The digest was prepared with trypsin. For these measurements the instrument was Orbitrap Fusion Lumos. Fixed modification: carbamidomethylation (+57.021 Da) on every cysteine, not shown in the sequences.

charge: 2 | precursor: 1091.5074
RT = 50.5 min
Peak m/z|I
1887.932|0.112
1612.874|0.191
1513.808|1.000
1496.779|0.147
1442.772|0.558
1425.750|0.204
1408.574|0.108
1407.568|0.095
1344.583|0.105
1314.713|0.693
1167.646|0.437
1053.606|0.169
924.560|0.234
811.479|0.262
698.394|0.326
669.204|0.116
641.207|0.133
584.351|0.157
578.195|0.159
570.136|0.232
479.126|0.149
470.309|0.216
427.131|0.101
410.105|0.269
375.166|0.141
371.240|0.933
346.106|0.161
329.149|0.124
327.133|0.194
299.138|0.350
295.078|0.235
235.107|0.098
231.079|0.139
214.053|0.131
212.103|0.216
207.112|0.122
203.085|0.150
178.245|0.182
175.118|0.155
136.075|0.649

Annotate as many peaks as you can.
y(1) = 175.12, y(3) = 371.24, y(4) = 470.31, y(5) = 584.35, y(6) = 698.39, y(7) = 811.48, y(8) = 924.56, y(9) = 1053.61, y(10) = 1167.65, y(11) = 1314.71, y(12) = 1442.77, y(13) = 1513.81, y(14) = 1612.87, y(16) = 1887.93, b(2) = 295.08, b(3) = 410.11, b(4) = 570.14, b(5) = 669.20, y(12)-NH3 = 1425.75, y(13)-NH3 = 1496.78, b(2)-CH4SO = 231.08, b(3)-CH4SO = 346.11, a(5) = 641.21

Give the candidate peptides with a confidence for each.
M[Oxidation]M[Oxidation]DCVAQFNELLNNVPVR - secure, 99%

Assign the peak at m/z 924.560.
Assignment for m/z 924.560: y(8), i.e. the last 8 residues (LLNNVPVR), charge 1+.

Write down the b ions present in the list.
b2, b3, b4 and b5.